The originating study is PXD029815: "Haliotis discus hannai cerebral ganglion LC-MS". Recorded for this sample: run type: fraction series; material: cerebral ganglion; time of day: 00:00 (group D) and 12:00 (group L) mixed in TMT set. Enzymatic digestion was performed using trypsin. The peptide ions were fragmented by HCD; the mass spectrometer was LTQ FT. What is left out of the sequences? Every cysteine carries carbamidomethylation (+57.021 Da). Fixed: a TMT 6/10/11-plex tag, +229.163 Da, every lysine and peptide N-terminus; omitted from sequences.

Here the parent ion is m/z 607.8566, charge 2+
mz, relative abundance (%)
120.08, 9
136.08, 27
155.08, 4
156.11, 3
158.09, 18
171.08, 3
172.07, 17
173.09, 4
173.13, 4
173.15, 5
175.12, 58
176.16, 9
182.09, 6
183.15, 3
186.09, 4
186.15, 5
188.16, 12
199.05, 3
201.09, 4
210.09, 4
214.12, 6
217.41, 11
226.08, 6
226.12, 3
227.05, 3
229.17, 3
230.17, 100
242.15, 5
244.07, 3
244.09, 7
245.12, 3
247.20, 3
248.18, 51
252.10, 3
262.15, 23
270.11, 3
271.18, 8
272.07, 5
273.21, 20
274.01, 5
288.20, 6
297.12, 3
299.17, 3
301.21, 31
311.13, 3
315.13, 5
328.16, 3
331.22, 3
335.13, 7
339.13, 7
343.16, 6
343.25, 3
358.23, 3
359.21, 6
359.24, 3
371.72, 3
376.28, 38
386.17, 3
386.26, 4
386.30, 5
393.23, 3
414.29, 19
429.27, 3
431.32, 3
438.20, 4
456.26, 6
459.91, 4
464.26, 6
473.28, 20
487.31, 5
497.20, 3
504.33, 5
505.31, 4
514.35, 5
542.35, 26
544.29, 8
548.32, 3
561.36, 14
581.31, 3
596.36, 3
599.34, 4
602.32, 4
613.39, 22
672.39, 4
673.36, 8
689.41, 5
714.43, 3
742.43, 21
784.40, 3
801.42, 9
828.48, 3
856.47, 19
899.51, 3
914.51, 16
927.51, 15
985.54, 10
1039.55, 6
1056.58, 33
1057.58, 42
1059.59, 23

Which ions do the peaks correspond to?
y1 = 175.12 | y2 = 288.20 | y3 = 359.24 | y4 = 473.28 | y5 = 602.32 | y6 = 673.36 | y7 = 801.42 | y8 = 914.51 | b1 = 301.21 | b2 = 414.29 | b3 = 542.35 | b4 = 613.39 | b5 = 742.43 | b6 = 856.47 | b7 = 927.51 | y1-NH3 = 158.09 | y2-NH3 = 271.18 | y4-NH3 = 456.26 | b4-NH3 = 596.36 | a1 = 273.21 | a2 = 386.30 | a3 = 514.35 | a5 = 714.43 | a6 = 828.48 | a7 = 899.51 | precursor-NH3^2+ = 599.34 | int(AEN-H2O) = 297.12 | int(NAL) = 299.17 | int(AEN) = 315.13 | int(AENA) = 386.17 | cleaved tag = 230.17

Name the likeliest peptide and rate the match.
#1 ALQAENALR, near certain